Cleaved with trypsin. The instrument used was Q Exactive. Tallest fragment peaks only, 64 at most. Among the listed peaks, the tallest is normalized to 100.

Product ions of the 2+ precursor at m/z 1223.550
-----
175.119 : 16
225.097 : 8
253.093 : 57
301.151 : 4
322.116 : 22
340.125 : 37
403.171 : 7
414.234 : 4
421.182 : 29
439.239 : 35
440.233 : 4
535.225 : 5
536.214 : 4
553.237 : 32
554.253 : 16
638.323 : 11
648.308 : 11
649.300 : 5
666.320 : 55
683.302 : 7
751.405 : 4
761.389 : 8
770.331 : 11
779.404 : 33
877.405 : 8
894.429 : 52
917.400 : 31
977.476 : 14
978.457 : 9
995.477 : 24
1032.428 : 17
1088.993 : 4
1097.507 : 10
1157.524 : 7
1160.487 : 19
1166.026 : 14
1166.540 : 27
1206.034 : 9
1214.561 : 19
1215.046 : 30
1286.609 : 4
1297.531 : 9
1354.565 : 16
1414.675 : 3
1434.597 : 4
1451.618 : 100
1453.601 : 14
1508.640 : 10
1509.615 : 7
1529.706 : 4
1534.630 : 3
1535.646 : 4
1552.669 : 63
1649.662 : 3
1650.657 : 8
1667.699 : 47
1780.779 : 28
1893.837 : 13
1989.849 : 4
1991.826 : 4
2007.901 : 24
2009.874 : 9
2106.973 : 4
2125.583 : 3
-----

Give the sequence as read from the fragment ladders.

Precursor m/z 1223.550 at 2+ works out to 2445.085 Da neutral mass.

Reading the y ions from the C-terminus, with water plus a proton (19.018) as the start:
y1 175.119: +156.101 = R
y 554.253: +379.134 = an unresolved gap
y 683.302: +129.049 = E
y 770.331: +87.029 = S
y 917.400: +147.069 = F
y 1032.428: +115.028 = D
y 1160.487: +128.059 = Q
y 1297.531: +137.044 = H
y 1354.565: +57.034 = G
y 1451.618: +97.053 = P
y 1552.669: +101.051 = T
y 1667.699: +115.030 = D
y 1780.779: +113.080 = L/I
y 2106.973: +326.194 = an unresolved gap
Step from the final y ion to the whole peptide (MH+): 339.12 = an unresolved gap

b series, reading in from the N-terminus, initial value a proton (1.007):
b2 253.093: +252.086 = a gap, perhaps D + H
b3 340.125: +87.032 = S
b5 553.237: +213.112 = a gap, perhaps G + R, or N + V
b6 666.320: +113.083 = L/I
b7 779.404: +113.084 = L/I
b8 894.429: +115.025 = D
b9 995.477: +101.048 = T
b 1286.609: +291.132 = a gap, perhaps Q + Y
b 1414.675: +128.066 = Q
b 1529.706: +115.031 = D

These singly charged ions give only part of the sequence: {252.086}S{213.112}LLDTPGHQDFSE{379.134}R. I and L are not distinguished.

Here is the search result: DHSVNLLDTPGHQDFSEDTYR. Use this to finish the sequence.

252.086: DH, 252.086 by calculation
213.112: VN, 213.111 by calculation
379.134: DTY, 379.138 by calculation
Peptide mass: 2445.083 Da (calculated).

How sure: confident
Marked peaks: 1451.62 = y12+, 1552.67 = y13+, 253.09 = b2+, 666.32 = b6+, 894.43 = b8+, 1667.70 = y14+, 340.13 = b3+, 779.40 = b7+, 553.24 = b5+, 917.40 = y7+, 1215.05 = prec-NH3++, 421.18 = b4-H2O+, 1780.78 = y15+, 995.48 = b9+, 322.12 = b3-H2O+, 1160.49 = y9+, 1032.43 = y8+, 554.25 = y4+, 175.12 = y1+, 1354.57 = y11+, 977.48 = b9-H2O+, 1166.03 = y20++, 770.33 = y6+, 648.31 = b6-H2O+, 638.32 = a6+, 1097.51 = y19++, 978.46 = b9-NH3+, 1297.53 = y10+, 225.10 = a2+, 761.39 = b7-H2O+, 1650.66 = y14-NH3+, 877.41 = b8-NH3+, 683.30 = y5+, 1157.52 = y20-NH3++, 649.30 = b6-NH3+, 535.23 = b5-H2O+, 1535.65 = y13-NH3+, 414.23 = SVNL internal, 1989.85 = b18-H2O+, 2106.97 = y18+, 1529.71 = b14+, 301.15 = SVN internal, 1286.61 = b12+, 751.41 = a7+, 1434.60 = y12-NH3+, 1088.99 = y19-NH3++, 536.21 = b5-NH3+, 1414.68 = b13+